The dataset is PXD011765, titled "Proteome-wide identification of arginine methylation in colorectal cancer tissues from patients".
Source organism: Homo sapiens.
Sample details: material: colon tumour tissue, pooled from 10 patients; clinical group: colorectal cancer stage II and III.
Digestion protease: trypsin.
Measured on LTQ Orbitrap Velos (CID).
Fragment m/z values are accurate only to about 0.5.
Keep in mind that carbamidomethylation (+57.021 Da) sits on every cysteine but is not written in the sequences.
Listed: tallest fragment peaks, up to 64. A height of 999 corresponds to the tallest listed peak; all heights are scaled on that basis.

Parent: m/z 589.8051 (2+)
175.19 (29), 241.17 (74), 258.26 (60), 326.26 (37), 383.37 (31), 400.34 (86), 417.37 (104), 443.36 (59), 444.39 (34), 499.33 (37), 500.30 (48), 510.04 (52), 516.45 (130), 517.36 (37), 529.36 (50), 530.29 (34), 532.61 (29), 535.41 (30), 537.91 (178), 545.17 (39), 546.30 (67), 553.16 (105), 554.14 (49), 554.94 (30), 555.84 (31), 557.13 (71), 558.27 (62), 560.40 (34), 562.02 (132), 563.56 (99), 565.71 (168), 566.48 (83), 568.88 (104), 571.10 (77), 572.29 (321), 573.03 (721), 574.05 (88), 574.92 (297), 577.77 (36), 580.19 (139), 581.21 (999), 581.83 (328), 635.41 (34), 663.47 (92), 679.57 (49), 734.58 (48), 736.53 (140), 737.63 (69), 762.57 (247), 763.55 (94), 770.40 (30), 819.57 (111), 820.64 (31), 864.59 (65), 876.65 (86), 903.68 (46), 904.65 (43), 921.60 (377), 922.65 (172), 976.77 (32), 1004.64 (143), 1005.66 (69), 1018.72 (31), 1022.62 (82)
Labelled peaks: 175.19 y1 | 417.37 y4 | 516.45 y5 | 679.57 y6 | 736.53 y7 | 864.59 y8 | 921.60 y9 | 258.26 b2 | 443.36 b4 | 500.30 b5 | 663.47 b6 | 762.57 b7 | 819.57 b8 | 876.65 b9 | 1004.64 b10 | 400.34 y4-NH3 | 499.33 y5-NH3 | 241.17 b2-NH3 | 734.58 a7 | 581.21 p-H2O++ | 517.36 y5 iso1 | 737.63 y7 iso1 | 763.55 b7 iso1 | 820.64 b8 iso1 | 922.65 y9 iso1 | 1005.66 b10 iso1
Likeliest peptide: SR(+14.02)GQGYVGGQR 99%
Modified residues: methylation on R2
Chemical formula: C48H79N19O16
Precursor error: +0.4 ppm
Bonds covered: 9 of 10
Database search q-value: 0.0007
Protein's organism: Homo sapiens
Observed mass: 1177.596 Da
Residues whose order the peaks leave open: S1-R2